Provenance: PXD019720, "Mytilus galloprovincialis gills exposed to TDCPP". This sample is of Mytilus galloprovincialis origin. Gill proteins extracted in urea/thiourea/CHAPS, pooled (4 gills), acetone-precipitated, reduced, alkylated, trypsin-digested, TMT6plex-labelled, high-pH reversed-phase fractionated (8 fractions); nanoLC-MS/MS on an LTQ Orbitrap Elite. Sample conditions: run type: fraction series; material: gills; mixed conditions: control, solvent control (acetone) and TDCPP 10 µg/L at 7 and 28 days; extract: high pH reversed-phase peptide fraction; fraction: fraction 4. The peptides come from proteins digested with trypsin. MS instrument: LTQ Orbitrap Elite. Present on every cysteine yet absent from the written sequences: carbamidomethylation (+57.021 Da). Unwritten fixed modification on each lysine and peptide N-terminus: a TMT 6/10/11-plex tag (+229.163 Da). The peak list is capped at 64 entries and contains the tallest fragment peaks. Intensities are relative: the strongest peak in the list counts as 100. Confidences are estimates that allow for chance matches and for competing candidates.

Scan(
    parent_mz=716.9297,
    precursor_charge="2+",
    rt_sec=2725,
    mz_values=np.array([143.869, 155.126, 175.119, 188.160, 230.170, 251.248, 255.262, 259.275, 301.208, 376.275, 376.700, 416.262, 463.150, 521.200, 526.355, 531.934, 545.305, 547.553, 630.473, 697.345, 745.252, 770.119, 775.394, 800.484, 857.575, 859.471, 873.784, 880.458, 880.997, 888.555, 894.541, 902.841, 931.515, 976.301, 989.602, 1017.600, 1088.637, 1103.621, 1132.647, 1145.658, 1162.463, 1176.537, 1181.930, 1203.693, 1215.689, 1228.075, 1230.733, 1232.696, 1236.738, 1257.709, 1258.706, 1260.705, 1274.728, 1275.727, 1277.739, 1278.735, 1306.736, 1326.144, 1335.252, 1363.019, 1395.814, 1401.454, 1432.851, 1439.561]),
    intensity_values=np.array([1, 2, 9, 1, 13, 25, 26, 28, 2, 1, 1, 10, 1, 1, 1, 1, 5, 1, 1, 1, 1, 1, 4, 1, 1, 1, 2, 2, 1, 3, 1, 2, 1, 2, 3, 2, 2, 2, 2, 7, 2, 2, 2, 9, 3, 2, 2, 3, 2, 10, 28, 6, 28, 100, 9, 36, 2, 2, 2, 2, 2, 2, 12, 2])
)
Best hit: AKTEEAGLR 0.90
Chemical formula: C56[13C]8H111N15[15N]2O19 | Matched intensity: 17% | Cleavages seen: 7 of 8 | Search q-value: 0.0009 | Source protein: Rootletin (MGAL_10B030738, A0A8B6DTX0) | Position in protein: 766-774 | Neutral mass: 1431.845 Da
Marked peaks:
mz,ion
175.12,y1
230.17,whole tag
301.21,b1
416.26,y4
545.31,y5
630.47,a2
775.39,y7
888.56,b4
989.60,a5
1017.60,b5
1088.64,b6
1132.65,y8
1145.66,b7
1432.85,p